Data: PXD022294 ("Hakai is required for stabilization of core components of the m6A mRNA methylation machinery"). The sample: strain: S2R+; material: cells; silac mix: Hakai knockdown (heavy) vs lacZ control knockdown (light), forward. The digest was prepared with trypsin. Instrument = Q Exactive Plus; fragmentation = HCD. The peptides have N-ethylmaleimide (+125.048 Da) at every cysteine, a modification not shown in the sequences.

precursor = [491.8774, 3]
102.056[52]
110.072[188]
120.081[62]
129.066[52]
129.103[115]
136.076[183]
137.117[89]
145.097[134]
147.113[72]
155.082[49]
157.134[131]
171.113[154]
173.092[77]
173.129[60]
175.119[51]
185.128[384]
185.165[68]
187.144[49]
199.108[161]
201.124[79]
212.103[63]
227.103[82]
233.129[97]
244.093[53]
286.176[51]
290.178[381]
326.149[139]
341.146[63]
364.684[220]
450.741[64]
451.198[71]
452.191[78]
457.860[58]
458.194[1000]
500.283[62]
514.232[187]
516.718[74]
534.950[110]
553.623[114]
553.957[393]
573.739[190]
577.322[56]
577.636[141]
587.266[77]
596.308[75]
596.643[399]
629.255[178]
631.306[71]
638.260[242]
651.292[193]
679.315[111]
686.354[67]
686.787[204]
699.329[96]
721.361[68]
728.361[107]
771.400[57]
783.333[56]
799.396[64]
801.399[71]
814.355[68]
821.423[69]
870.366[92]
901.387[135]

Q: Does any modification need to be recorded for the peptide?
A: Yes. What should be reported: a heavy SILAC label on R11.

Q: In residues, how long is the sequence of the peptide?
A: Residues: 11.

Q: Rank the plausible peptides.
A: TPENMSYHCTR(+10)
Conf.: very high

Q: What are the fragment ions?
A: 102.056 -> immonium E, 110.072 -> immonium H, 136.076 -> immonium Y, 171.113 -> a2, 185.128 -> y1, 199.108 -> b2, 286.176 -> y2, 326.149 -> y4++, 341.146 -> PEN internal, 451.198 -> y6++, 458.194 -> y10+++, 514.232 -> y3, 516.718 -> y7++, 573.739 -> y8++, 629.255 -> y9-H2O++, 638.260 -> y9++, 651.292 -> y4, 686.787 -> y10++, 814.355 -> y5, 901.387 -> y6